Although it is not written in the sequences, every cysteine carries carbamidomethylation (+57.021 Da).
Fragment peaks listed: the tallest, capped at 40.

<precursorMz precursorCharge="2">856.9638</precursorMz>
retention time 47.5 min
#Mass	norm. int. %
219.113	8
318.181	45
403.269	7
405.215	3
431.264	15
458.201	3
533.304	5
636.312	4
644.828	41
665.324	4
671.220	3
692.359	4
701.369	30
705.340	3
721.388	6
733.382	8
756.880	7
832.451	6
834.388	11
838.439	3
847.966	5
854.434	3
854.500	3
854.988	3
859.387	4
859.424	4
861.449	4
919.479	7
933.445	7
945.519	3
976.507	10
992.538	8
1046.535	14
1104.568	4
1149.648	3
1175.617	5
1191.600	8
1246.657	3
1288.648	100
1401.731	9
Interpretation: (-17.03)-QTLTHTTLIPNYTVK
Certainty: 0.60
Interpreted peaks: 665.324 = b6, 721.388 = y6, 847.966 = p-H2O 2+, 861.449 = b8-H2O, 992.538 = b9, 1149.648 = y10

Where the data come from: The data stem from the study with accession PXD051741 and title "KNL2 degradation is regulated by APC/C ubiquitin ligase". Sample source (organism): Arabidopsis thaliana. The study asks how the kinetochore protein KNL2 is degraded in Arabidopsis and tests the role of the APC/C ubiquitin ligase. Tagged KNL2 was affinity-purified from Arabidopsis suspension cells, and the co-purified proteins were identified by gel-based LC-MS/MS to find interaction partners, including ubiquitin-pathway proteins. Conditions of this sample: extract: IgG bead affinity purification, in-gel tryptic digest. Protease for the digest: trypsin. The instrument used was maXis.